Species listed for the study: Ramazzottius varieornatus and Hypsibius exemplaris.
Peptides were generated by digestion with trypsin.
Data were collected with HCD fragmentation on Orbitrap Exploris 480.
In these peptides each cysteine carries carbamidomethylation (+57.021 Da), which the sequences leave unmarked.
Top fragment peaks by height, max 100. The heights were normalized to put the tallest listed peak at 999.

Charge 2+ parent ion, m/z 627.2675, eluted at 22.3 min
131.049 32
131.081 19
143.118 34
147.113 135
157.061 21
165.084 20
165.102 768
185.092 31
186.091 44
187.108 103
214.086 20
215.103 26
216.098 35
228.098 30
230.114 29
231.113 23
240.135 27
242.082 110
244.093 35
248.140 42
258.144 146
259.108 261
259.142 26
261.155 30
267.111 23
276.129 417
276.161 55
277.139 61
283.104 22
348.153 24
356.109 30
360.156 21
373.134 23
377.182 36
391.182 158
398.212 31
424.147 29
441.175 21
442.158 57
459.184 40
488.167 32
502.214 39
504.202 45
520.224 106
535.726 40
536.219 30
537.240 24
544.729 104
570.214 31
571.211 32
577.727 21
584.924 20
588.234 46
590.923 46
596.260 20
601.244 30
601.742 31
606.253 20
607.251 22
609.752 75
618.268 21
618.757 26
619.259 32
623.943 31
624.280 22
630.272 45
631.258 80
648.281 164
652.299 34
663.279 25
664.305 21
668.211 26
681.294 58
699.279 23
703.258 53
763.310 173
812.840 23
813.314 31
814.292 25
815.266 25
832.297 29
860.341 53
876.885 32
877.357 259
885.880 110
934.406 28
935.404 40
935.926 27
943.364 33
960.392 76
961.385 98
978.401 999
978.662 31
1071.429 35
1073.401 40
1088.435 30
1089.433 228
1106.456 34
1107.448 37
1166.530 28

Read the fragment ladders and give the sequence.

The neutral mass calculated from the precursor m/z 627.2675 and charge 2+ is 1252.520 Da.

The y ions, taken from the C-terminus, build up from water plus a proton (19.018):
y1 147.113: +128.095 = K
y3 391.182: +244.069 = possibly D + E, or M(+15.99) + P
y4 520.224: +129.042 = E
y5 648.281: +128.057 = Q
y6 763.310: +115.029 = D
y7 877.357: +114.047 = N
y8 978.401: +101.044 = T
y9 1106.456: +128.055 = Q
MH+ - last y ion: 147.07 = F

Starting from a proton (1.007), the b series reads from the N-terminus:
b2 276.129: +275.122 = possibly F + Q, or K + M(+15.99)
b3 377.182: +101.053 = T
b5 606.253: +229.071 = possibly D + N

The steps fix FQTNDQE[gap 244.069]K, where a mass stands for residues that they leave open.

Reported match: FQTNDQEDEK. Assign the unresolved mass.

244.069 = DE (calculated 244.070)
Its calculated mass is 1252.521 Da, and the precursor gives 1252.520.

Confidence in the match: 0.99
Interpreted peaks:
147.11	y1
216.10	TN internal
230.11	QT internal
244.09	DQ internal
248.14	a2
258.14	y2-18
259.11	b2-17
276.13	b2
360.16	b3-17
373.13	DQE internal
377.18	b3
391.18	y3
459.18	QTND internal
502.21	y4-18
520.22	y4
544.73	y9-18^2
588.23	b5-18
606.25	b5
618.27	parent-18^2
618.76	parent-17^2
619.26	parent-17^2 M+1
630.27	y5-18
631.26	y5-17
648.28	y5
763.31	y6
860.34	y7-17
877.36	y7
960.39	y8-18
961.39	y8-17
978.40	y8
1088.44	y9-18
1106.46	y9